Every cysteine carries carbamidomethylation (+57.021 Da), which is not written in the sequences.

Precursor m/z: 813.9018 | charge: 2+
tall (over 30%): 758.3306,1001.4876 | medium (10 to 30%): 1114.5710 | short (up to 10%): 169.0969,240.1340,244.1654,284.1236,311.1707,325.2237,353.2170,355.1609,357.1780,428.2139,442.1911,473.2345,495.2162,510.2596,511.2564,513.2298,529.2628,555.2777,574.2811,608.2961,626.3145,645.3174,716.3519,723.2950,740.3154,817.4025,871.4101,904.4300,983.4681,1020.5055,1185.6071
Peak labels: {"int. PA": 169.0969, "int. PAA": 240.1340, "y2": 244.1654, "int. DPA": 284.1236, "int. PAAL": 353.2170, "int. DPAA": 355.1609, "int. PSTA": 357.1780, "int. PSTAA": 428.2139, "b5": 442.1911, "y4": 473.2345, "b6-H2O": 495.2162, "b6": 513.2298, "int. PSTAAT": 529.2628, "y5": 574.2811, "b7-H2O": 608.2961, "b7": 626.3145, "y6": 645.3174, "y7": 716.3519, "y8": 817.4025, "y9": 904.4300, "y10-H2O": 983.4681, "y10": 1001.4876, "y11": 1114.5710, "y12": 1185.6071}
Peptide: ASDPAALPSTAATNDPK (confident, 99%)
Modifications: none; Calculated mass: 1625.7897 Da; Precursor mass error: -0.4 ppm; Share of listed intensity explained: 73%; Bond coverage: 10 of 16; From protein: Small-subunit processome Utp12 domain-containing protein (PPAR00522_LOCUS497, A0A7S0Y9E1); Protein positions: 513-529

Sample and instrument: The sample originates from Polytomella sp. SAG 198.80. Sample details: strain: SAG 198.80; material: cells; medium: HAP medium with acetate (1 gC/L); time: exponential growth phase. The peptides result from digestion with trypsin. Mass spectrometer: Q Exactive HF.